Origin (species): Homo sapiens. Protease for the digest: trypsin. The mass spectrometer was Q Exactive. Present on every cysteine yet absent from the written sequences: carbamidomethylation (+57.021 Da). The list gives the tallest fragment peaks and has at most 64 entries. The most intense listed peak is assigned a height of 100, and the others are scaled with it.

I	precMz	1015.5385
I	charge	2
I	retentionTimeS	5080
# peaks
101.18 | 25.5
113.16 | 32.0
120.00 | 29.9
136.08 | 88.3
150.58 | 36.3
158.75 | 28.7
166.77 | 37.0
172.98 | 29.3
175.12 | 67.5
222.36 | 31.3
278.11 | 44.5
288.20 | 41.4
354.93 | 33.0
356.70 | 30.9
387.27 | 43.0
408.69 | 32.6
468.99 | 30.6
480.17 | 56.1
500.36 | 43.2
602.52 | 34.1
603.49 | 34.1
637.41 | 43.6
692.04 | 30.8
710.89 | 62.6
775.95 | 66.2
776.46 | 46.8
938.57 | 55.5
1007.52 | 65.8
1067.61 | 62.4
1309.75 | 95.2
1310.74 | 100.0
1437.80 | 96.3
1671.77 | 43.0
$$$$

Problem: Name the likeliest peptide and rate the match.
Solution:
* SDYNIQK[GG]ESTLHLVLR (0.99)

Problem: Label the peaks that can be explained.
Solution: 136.08 imm Y | 175.12 y1 | 278.11 internal-YN | 288.20 y2 | 387.27 y3 | 480.17 b4 | 500.36 y4 | 637.41 y5 | 710.89 y11-NH3²⁺ | 775.95 y12²⁺ | 938.57 y8 | 1067.61 y9 | 1309.75 y10 | 1437.80 y11

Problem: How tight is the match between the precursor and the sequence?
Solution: The theoretical value, m/z 1015.5369, yields a relative error of +1.6 ppm.

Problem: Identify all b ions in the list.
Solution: b4.

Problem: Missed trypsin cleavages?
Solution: No site was missed.